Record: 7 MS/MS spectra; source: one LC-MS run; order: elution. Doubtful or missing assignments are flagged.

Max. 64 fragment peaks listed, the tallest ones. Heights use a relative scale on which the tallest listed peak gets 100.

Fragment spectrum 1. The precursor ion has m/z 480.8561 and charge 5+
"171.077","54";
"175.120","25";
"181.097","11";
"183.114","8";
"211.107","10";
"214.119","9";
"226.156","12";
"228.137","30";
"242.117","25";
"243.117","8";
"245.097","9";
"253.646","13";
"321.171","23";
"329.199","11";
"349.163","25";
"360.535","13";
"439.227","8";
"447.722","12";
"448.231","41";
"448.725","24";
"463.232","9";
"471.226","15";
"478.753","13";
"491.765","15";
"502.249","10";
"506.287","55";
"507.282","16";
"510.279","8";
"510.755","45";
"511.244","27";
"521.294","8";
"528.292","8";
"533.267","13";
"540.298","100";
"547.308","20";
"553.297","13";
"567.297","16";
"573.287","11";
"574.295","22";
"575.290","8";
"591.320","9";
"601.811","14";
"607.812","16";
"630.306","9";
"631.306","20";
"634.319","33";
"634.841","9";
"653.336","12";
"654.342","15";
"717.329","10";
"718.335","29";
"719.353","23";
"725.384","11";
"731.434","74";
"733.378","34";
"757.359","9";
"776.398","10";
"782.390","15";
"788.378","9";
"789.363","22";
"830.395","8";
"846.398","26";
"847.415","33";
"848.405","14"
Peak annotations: 175.12: y(1) +R | 506.29: y(4) +PPH | 253.65: y(4)^2 | 731.43: y(6) +PK | 540.30: y(10)^2 | 360.54: y(10)^3 | 245.10: b(2) +MP[+15.9949] | 510.76: b(12)^2 | 567.30: b(13)^2 +L | 848.41: b(10)-18 | 601.81: b(14)-18^2 | 349.16: int PGGH | 553.30: int PGLSTP
Proposed sequence: MP[+15.9949]GGPK[+14.0157]PGGGPGLSTPGGHPKPPHR
Posterior probability: 25%

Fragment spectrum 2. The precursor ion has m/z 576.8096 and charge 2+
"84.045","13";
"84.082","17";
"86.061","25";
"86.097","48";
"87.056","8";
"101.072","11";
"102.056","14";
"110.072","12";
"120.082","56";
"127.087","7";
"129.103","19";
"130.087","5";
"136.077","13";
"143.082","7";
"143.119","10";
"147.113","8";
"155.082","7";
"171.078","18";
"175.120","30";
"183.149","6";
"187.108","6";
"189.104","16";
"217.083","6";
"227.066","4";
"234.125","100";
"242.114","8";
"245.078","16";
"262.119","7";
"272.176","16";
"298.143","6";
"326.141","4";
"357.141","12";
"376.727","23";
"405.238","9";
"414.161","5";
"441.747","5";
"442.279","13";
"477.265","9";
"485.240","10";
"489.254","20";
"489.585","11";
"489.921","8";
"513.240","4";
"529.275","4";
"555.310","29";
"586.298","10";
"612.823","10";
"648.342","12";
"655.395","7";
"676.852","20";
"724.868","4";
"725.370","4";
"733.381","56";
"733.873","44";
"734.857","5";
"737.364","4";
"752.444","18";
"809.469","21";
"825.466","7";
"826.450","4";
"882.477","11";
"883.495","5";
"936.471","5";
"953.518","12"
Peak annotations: 175.12: y(1) +R | 272.18: y(2) +P | 442.28: y(4) +AV | 655.40: y(6) +GK[+27.9949] | 752.44: y(7) +P | 376.73: y(7)^2 | 809.47: y(8) +G | 405.24: y(8)^2 | 245.08: b(2) +ED | 227.07: b(2)-18 | 326.14: b(3)-18 | 102.06: a(1) | 217.08: a(2) | 84.05: imm. E-18
Proposed sequence: EDVGPGK[+27.9949]AVPR
Posterior probability: 90%

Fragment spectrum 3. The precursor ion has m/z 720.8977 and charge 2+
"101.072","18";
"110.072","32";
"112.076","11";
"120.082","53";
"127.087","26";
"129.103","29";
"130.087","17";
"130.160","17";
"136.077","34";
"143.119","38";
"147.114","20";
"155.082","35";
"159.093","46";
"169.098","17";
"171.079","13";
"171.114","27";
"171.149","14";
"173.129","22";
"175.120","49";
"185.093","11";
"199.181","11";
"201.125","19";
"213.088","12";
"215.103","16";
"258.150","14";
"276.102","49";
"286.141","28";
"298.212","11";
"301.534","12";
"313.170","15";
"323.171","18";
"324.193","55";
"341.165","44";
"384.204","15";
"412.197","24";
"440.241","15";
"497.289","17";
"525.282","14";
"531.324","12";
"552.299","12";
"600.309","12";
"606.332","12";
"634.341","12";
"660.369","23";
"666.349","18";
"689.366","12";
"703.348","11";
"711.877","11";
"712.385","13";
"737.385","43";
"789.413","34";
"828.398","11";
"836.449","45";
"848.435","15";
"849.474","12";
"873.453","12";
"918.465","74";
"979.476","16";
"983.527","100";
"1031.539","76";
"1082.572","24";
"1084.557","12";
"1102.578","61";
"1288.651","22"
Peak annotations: no assignments
Proposed sequence: not identified

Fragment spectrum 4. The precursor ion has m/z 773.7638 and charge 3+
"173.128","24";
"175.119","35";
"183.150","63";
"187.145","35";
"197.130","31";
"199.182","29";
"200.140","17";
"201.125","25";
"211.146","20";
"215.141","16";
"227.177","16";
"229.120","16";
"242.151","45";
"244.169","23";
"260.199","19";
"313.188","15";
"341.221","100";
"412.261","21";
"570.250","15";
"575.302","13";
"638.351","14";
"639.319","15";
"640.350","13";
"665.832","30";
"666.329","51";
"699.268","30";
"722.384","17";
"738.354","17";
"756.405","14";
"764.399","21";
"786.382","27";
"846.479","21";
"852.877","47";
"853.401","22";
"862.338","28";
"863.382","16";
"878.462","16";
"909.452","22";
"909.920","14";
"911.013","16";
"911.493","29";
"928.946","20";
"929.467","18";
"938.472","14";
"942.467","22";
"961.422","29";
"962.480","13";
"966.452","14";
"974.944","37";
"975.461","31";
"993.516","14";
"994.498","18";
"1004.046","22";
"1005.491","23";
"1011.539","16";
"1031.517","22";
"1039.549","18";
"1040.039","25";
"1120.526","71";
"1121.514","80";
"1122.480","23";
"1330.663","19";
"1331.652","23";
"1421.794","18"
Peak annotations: 244.17: y(2) +PK | 341.22: y(3) +P | 412.26: y(4) +A | 1011.54: y(9) | 1421.79: y(13) | 846.48: y(16)^2 +AGK[+14.0157] | 911.01: y(17)^2 +E | 1004.05: y(18)^2 +W | 1039.55: y(19)^2 +A | 242.15: b(3) +AAV | 313.19: b(4) +A | 993.52: y(9)-18 | 994.50: y(9)-17 | 738.35: b(8)-18
Proposed sequence: AAVAWEAGK[+14.0157]PLSIEEIEVAPPK
Posterior probability: 35%

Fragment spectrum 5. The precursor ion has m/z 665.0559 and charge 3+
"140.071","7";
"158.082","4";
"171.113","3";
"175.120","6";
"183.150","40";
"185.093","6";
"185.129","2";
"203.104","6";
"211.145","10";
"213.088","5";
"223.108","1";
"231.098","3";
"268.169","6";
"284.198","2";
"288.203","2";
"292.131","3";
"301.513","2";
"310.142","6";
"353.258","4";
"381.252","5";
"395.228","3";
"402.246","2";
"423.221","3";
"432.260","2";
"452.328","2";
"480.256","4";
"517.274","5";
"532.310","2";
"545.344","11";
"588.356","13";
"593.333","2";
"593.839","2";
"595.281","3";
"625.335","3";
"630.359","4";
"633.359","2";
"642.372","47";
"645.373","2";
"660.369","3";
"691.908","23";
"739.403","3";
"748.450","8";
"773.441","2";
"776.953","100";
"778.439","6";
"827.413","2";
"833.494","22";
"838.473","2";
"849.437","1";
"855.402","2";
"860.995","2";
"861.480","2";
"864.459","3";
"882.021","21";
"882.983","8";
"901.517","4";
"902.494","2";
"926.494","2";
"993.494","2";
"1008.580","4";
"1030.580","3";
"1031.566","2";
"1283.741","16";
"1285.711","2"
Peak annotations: 175.12: y(1) +R | 288.20: y(2) +L | 432.26: y(4) +SG | 545.34: y(5) +L | 660.37: y(6) +D | 773.44: y(7) +L | 901.52: y(9) +GA | 593.84: y(11)^2 +K[+28.0313]E | 1283.74: y(12) +P | 642.37: y(12)^2 | 691.91: y(13)^2 +V | 748.45: y(14)^2 +L | 776.95: y(15)^2 +G | 833.49: y(16)^2 +I | 882.02: y(17)^2 +P | 588.36: y(17)^3 | 231.10: b(2) +ET | 633.36: y(12)-18^2 | 213.09: b(2)-18 | 310.14: b(3)-18 | 423.22: b(4)-18 | 593.33: b(6)-18 | 203.10: a(2) | 171.11: int IG | 183.15: int PI-28 | 185.13: int AL | 211.15: int PI | 268.17: int PIG | 284.20: int IGL | 353.26: int VPK[+28.0313] | 381.25: int PIGL
Proposed sequence: ETPIGLVPK[+28.0313]EGALDLSGLR
Posterior probability: 85%

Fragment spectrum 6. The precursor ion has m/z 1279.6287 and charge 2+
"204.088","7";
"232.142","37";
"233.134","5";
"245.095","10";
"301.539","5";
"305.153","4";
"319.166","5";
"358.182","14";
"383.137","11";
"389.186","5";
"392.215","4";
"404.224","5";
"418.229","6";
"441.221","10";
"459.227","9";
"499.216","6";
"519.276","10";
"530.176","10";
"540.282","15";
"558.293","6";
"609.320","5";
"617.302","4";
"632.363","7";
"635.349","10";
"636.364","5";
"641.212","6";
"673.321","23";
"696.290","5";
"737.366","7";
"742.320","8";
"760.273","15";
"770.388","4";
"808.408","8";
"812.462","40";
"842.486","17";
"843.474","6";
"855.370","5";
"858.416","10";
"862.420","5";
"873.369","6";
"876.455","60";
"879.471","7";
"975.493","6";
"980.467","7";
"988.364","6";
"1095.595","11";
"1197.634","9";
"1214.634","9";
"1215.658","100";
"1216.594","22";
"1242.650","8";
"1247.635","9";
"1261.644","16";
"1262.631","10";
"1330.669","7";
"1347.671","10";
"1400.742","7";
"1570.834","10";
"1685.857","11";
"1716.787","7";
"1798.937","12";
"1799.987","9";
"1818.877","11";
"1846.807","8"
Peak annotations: 232.14: y(2) +GR | 383.14: y(3) +C[+47.9847] | 530.18: y(4) +M[+15.9949] | 760.27: y(6) +TE | 988.36: y(8) +DL | 1716.79: y(16) | 842.49: b(8) | 1095.60: b(11) +PGV | 1400.74: b(14) +FSA | 1570.83: b(16) +GL | 1685.86: b(17) +D | 1798.94: b(18) +L | 641.21: y(5)-18
Proposed sequence: GVILTSDRPGVFSAGLDLTEM[+15.9949]C[+47.9847]GR
Posterior probability: 40%

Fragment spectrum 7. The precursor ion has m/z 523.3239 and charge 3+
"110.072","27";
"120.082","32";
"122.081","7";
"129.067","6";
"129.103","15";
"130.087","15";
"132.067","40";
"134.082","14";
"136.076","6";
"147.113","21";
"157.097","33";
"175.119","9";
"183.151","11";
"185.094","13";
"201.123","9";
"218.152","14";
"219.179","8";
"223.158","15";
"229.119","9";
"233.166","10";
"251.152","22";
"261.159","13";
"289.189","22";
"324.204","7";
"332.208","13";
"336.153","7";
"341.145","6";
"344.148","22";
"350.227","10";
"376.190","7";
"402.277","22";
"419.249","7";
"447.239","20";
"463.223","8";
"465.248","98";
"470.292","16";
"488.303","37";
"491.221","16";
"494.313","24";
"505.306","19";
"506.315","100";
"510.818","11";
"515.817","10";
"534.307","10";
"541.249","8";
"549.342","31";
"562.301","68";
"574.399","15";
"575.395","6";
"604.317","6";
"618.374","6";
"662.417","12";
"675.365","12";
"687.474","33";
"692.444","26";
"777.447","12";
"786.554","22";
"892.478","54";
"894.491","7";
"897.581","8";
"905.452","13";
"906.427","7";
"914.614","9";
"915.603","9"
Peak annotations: 147.11: y(1) +K | 574.40: y(5) | 786.55: y(7) +VL | 914.61: y(8) +Q | 692.44: y(13)^2 | 494.31: y(14)^3 +P | 185.09: b(2) +SP | 129.10: y(1)-18 | 130.09: y(1)-17 | 897.58: y(8)-17 | 157.10: a(2)
Proposed sequence: SPGADLLQVLTK[+28.0313]AVK
Posterior probability: 35%

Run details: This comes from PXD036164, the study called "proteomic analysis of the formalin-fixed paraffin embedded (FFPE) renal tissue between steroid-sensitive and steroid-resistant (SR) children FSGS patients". The sample material stems from Homo sapiens. Conditions of this sample: material: kidney biopsy, formalin-fixed paraffin-embedded; clinical group: focal segmental glomerulosclerosis (children). Peptides were generated by digestion with trypsin. Measured on Q Exactive HF (HCD).